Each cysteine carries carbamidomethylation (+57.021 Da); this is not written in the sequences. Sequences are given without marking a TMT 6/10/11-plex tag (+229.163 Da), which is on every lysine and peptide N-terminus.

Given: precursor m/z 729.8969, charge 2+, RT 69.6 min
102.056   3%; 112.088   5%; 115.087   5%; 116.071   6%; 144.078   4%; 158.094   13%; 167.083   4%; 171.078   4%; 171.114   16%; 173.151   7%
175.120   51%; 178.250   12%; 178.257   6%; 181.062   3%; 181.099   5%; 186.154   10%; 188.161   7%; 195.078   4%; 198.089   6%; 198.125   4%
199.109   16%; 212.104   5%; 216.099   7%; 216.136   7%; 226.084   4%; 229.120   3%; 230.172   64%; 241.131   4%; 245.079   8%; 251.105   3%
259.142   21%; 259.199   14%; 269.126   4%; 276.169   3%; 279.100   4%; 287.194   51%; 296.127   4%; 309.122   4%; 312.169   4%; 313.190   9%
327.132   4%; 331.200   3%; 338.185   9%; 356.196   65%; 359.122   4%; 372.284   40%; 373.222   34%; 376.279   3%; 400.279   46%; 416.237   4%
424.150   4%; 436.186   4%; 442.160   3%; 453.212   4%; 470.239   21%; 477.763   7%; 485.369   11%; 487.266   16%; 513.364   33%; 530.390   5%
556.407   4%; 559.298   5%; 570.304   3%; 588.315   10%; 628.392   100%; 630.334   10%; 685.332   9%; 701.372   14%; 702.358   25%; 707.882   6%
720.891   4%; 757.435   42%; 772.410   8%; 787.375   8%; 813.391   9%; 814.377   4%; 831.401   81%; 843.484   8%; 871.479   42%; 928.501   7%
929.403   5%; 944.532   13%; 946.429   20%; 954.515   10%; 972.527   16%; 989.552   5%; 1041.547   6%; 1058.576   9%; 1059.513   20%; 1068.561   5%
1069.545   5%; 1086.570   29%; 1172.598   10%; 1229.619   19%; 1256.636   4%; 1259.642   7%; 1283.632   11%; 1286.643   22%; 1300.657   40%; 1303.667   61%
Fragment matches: [(175.120, "y1"), (276.169, "y2"), (373.222, "y3"), (487.266, "y4"), (588.315, "y5"), (702.358, "y6"), (831.401, "y7"), (946.429, "y8"), (1059.513, "y9"), (1172.598, "y10"), (287.194, "b1"), (400.279, "b2"), (513.364, "b3"), (628.392, "b4"), (757.435, "b5"), (871.479, "b6"), (972.527, "b7"), (1086.570, "b8"), (158.094, "y1-NH3"), (259.142, "y2-NH3"), (356.196, "y3-NH3"), (470.239, "y4-NH3"), (570.304, "y5-H2O"), (685.332, "y6-NH3"), (813.391, "y7-H2O"), (814.377, "y7-NH3"), (929.403, "y8-NH3"), (954.515, "b7-H2O"), (1068.561, "b8-H2O"), (1069.545, "b8-NH3"), (259.199, "a1"), (372.284, "a2"), (485.369, "a3"), (843.484, "a6"), (944.532, "a7"), (1058.576, "a8"), (720.891, "parent-H2O^2+"), (171.114, "int. PT-CO"), (181.099, "int. PT-H2O"), (198.089, "int. NT-H2O"), (199.109, "int. PT"), (212.104, "int. NP"), (216.099, "int. NT"), (229.120, "int. LD"), (245.079, "int. DE"), (359.122, "int. DEN"), (102.056, "immonium E"), (112.088, "immonium R-NH3"), (230.172, "tag ion")]
Peptide: GLLDENTNPTR (99%)
Formula: C58[13C]4H104N17[15N]O22 | Precursor mass error: +7.9 ppm | Intensity explained: 72% | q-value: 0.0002 | Species: Desulfitobacterium hafniense | Order taken from the database: none

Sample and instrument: The specimen is from Desulfitobacterium hafniense DCB-2. Sample conditions: strain: DCB-2; material: cells; extract: OFF-Gel peptide fraction; fraction: 02. The protease used was trypsin. The instrument in this experiment was Orbitrap Fusion Lumos; ions were fragmented by HCD.